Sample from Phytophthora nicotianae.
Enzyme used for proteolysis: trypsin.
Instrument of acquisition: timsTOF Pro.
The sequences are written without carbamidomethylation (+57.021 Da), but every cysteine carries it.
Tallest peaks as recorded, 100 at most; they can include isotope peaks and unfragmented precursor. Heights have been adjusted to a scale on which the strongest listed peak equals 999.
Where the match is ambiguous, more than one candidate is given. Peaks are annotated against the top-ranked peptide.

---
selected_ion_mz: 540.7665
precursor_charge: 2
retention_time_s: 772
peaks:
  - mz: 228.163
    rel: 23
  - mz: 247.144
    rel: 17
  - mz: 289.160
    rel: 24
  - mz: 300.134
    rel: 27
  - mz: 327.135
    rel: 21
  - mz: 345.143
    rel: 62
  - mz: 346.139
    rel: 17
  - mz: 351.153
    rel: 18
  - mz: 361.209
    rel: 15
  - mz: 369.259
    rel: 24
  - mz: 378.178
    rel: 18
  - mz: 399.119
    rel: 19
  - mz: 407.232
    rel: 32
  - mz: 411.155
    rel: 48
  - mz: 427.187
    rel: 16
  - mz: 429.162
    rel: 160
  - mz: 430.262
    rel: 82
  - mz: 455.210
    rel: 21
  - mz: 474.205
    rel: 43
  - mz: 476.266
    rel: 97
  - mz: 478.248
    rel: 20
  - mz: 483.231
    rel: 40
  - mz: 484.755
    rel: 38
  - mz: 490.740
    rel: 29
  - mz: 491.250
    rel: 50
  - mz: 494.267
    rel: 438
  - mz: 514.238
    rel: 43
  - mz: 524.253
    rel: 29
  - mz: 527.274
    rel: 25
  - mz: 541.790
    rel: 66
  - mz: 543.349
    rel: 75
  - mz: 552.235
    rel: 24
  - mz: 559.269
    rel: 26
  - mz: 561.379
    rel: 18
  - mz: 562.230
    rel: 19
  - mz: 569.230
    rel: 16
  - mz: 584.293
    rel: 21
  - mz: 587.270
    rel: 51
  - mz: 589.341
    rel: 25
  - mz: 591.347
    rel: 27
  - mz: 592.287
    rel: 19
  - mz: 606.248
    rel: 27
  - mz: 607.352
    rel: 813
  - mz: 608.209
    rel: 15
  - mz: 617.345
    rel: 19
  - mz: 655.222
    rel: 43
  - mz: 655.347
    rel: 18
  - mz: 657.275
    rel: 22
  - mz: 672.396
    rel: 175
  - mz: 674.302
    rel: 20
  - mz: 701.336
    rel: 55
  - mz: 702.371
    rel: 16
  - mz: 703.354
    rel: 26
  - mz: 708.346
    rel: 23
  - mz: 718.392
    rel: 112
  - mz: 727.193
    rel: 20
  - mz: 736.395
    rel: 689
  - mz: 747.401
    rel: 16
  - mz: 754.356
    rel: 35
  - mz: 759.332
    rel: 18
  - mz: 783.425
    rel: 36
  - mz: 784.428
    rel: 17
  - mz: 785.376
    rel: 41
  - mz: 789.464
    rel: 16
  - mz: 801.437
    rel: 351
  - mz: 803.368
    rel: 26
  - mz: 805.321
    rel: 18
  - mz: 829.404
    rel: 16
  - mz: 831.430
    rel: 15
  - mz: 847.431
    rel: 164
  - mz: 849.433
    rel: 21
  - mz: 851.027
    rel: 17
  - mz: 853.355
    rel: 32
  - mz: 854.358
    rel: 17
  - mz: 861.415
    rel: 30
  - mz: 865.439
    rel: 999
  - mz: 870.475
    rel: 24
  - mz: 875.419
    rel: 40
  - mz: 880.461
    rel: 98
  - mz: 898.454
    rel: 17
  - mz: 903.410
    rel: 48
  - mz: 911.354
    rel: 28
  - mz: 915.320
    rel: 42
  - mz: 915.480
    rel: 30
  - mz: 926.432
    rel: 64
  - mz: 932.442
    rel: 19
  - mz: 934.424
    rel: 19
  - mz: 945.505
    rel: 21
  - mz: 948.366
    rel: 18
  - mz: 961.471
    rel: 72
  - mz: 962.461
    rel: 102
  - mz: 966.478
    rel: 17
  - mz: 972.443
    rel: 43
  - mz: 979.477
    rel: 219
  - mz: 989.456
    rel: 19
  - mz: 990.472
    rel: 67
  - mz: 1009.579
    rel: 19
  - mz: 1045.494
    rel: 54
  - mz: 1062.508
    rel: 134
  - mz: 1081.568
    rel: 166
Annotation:
407.232 y3
494.267 y4
607.352 y5
736.395 y6
865.439 y7
979.477 y8
345.143 b3
587.270 b5
674.302 b6
934.424 b8
543.349 y5-CH4SO
589.341 y5-H2O
672.396 y6-CH4SO
801.437 y7-CH4SO
847.431 y7-H2O
915.480 y8-CH4SO
961.471 y8-H2O
962.461 y8-NH3
327.135 b3-H2O
657.275 b6-NH3
Putative peptide: TNEELSM(+15.99)LK 99%
PTMs: oxidation on M7
Calculated monoisotopic mass: 1079.5169 Da
Mass error: +1.5 ppm
Matched intensity: 60%
Cleavages seen: 7 of 8
Precursor neutral mass: 1079.518 Da
Residues the ladder does not order: M7-L8